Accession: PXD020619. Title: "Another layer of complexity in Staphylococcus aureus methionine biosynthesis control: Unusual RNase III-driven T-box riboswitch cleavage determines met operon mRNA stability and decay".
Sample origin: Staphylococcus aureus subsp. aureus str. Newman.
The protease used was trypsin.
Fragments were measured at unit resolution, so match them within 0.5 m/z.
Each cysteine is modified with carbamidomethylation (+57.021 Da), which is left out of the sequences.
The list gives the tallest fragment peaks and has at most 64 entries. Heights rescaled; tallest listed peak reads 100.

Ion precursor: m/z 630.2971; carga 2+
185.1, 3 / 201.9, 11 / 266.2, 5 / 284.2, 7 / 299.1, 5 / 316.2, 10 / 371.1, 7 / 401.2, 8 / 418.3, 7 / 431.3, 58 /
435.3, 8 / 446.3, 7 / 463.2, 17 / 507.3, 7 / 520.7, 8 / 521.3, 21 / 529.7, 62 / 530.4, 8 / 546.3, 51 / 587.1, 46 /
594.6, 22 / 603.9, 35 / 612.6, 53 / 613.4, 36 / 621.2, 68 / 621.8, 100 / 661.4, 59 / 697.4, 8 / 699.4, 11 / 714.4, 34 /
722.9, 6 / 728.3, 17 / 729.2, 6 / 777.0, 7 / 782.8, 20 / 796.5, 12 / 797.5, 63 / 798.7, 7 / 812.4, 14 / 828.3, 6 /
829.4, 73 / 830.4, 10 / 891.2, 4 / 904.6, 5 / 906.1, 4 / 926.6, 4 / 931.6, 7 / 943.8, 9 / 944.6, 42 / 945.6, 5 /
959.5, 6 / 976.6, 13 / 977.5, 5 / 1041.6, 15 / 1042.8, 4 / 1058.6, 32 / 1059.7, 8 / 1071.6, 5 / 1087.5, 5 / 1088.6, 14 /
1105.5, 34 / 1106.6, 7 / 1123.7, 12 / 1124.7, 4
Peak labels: 284.2 (y2 +EK(+8)), 431.3 (y3 +F), 546.3 (y4 +D), 661.4 (y5 +D), 797.5 (y6 +K(+8)), 944.6 (y7 +F), 1058.6 (y8 +N), 529.7 (y8(2+)), 587.1 (y9(2+) +N), 316.2 (b3 +SNN), 463.2 (b4 +F), 714.4 (b6 +K(+8)D), 829.4 (b7 +D), 976.6 (b8 +F), 1105.5 (b9 +E), 266.2 (y2-H2O), 926.6 (y7-H2O), 1041.6 (y8-NH3), 185.1 (b2-NH3), 299.1 (b3-NH3), 446.3 (b4-NH3), 697.4 (b6-NH3), 812.4 (b7-NH3), 959.5 (b8-NH3), 1087.5 (b9-H2O), 435.3 (a4), 621.2 (precursor-H2O(2+)), 798.7 (y6 13C), 830.4 (b7 13C), 945.6 (y7 13C), 977.5 (b8 13C), 1059.7 (y8 13C), 1106.6 (b9 13C)
Suggested sequence: SNNFK(+8)DDFEK(+8) [99%]
Molecular formula: C42[13C]12H78N10[15N]4O20
Precursor error: -0.3 ppm
Matched intensity: 62%
Protein match: Elastin-binding protein EbpS (ebpS, A6QH29)
Observed mass: 1258.580 Da